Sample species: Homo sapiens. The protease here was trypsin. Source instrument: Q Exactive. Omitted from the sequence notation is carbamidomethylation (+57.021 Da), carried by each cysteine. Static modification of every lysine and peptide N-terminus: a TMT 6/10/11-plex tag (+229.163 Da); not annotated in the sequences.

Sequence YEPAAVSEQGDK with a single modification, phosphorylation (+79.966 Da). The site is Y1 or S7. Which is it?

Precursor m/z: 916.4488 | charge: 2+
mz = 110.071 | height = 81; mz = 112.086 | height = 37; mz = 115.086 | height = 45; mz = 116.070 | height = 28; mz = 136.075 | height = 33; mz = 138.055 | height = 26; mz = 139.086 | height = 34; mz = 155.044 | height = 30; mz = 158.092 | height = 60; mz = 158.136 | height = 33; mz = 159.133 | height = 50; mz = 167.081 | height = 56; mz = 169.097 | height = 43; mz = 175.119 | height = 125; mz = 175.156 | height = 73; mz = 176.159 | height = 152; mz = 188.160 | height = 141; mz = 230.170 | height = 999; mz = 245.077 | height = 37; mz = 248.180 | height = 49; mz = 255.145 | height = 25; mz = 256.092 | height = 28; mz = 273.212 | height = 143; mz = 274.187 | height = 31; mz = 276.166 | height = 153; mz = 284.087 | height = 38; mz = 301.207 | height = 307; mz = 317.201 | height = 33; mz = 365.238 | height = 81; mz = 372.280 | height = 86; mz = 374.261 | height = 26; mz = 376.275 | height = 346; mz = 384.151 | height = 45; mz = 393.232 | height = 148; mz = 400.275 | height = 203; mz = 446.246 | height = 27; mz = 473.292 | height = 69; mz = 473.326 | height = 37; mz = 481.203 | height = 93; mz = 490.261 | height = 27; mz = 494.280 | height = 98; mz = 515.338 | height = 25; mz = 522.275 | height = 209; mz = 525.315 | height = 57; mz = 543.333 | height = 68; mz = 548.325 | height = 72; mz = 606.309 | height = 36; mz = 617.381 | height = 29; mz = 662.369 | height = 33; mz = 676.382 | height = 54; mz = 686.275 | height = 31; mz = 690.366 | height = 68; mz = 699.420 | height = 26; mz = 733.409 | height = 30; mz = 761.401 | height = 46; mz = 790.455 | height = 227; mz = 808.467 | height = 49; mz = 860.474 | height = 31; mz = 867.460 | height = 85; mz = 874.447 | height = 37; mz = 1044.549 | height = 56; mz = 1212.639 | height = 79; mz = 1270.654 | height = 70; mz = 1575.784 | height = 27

The ion evidence from b1 at 393.232, b2 at 522.275 and b4 at 690.366 matches a modified S7 and not a modification on Y1. Site = S7; peptide = YEPAAVS[+79.9663]EQGDK.

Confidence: 99%
Peak assignments: 230.170 (tag ion); 376.275 (y1); 522.275 (b2); 393.232 (b1); 494.280 (a2); 867.460 (parent-H3PO4 2+); 365.238 (a1); 1212.639 (y10-H3PO4); 548.325 (y3); 473.292 (y2-H2O); 690.366 (b4); 1044.549 (y8-H3PO4); 676.382 (y4); 761.401 (b5); 874.447 (y6-H3PO4); 136.075 (immonium Y); 662.369 (a4); 860.474 (b6); 733.409 (a5)